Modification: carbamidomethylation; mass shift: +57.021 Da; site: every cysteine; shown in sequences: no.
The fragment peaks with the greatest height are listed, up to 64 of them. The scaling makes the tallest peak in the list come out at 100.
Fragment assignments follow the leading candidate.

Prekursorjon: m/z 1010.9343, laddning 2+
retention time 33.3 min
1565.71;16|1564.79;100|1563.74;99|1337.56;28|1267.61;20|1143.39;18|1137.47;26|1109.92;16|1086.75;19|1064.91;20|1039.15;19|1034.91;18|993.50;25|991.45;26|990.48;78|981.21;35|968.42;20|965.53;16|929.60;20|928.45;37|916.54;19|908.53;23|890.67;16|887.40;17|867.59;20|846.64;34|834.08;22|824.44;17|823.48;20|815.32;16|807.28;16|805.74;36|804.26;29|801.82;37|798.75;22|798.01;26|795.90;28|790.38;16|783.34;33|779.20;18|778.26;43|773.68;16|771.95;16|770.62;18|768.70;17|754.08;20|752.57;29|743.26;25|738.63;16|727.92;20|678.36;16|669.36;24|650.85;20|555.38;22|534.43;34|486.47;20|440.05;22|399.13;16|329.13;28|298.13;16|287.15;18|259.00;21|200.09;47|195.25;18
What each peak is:
* 534.43 = y4+
* 778.26 = y6+
* 990.48 = y8+
* 1137.47 = y9+
* 1337.56 = y11+
* 669.36 = y11++
* 1563.74 = y13+
* 846.64 = y14++
* 259.00 = b2+
* 555.38 = b5+
* 779.20 = y6+ iso1
* 991.45 = y8+ iso1
* 1564.79 = y13+ iso1
Rank 1: EEAKPEAEFPDEDEETR
Certainty: confident, 99%
Mods: none
Elemental formula: C84H125N21O37
Matched intensity: 33%
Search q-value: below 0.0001
Protein match: RNA-binding protein 33 (Rbm33, Q9CXK9)
Neutral mass: 2019.854 Da
Order taken from the database: A7-E8, P10-D11, E12-D13, E14-R17

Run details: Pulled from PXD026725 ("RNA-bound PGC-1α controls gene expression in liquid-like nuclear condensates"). The sample derives from Mus musculus. Proteolytic enzyme: trypsin. Fragments were measured at unit resolution, so match them within 0.5 m/z.